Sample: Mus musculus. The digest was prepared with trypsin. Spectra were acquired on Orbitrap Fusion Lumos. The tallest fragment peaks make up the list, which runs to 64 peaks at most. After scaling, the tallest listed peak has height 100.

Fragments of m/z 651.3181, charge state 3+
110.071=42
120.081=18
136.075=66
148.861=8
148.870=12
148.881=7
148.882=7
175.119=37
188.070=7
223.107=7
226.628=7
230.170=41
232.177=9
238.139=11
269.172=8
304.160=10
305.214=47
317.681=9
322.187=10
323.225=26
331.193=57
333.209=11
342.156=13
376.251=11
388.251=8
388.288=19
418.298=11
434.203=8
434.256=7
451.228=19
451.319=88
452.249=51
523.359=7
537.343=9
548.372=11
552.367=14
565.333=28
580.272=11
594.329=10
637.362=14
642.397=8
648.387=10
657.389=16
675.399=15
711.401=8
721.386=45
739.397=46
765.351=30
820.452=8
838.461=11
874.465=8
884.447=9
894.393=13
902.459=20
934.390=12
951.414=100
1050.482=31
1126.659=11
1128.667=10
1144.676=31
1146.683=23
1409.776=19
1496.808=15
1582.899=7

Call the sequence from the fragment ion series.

With a charge of 3+, the precursor at m/z 651.3181 amounts to 1950.932 Da as a neutral molecule.

y-ion ladder, read starting at the C-terminus, from H2O plus a proton (19.018):
y1 175.119: +156.101 = R
y2 304.160: +129.041 = E
y3 451.228: +147.068 = F
y4 580.272: +129.044 = E
y6 765.351: +185.079 = a gap, perhaps A + N, or G + Q
y7 894.393: +129.042 = E
y8 951.414: +57.021 = G
y9 1050.482: +99.068 = V
From the last y ion to the intact peptide (MH+): 901.46 = a gap that this step does not resolve

With a proton (1.007) as the starting point, the b ladder from the N-terminus reads:
b1 452.249: +451.242 = M(+15.99) with the terminal +304.21
b2 565.333: +113.084 = L/I
b4 739.397: +174.064 = a mass that would fit S + S
b5 902.459: +163.062 = Y

Result: [TMTpro]-M[Oxidation]L{174.064}YVGE{185.079}EFER, incomplete where a mass is shown. Mass does not tell L from I, so L stands for either.

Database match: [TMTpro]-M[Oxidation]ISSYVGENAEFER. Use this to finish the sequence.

SS accounts for the 174.064 gap (calc. 174.064).
NA accounts for the 185.079 gap (calc. 185.080).
Whole peptide: calculated 1950.932 Da, measured 1950.932.

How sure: firm
Labelled peaks: 175.119 = y1; 304.160 = y2; 451.228 = y3; 580.272 = y4; 765.351 = y6; 894.393 = y7; 951.414 = y8; 1050.482 = y9; 452.249 = b1; 565.333 = b2; 739.397 = b4; 902.459 = b5; 434.203 = y3-NH3; 934.390 = y8-NH3; 675.399 = b4-CH4SO; 721.386 = b4-H2O; 838.461 = b5-CH4SO; 884.447 = b5-H2O; 537.343 = a2; 711.401 = a4; 874.465 = a5; 120.081 = imm. F; 136.075 = imm. Y; 305.214 = whole tag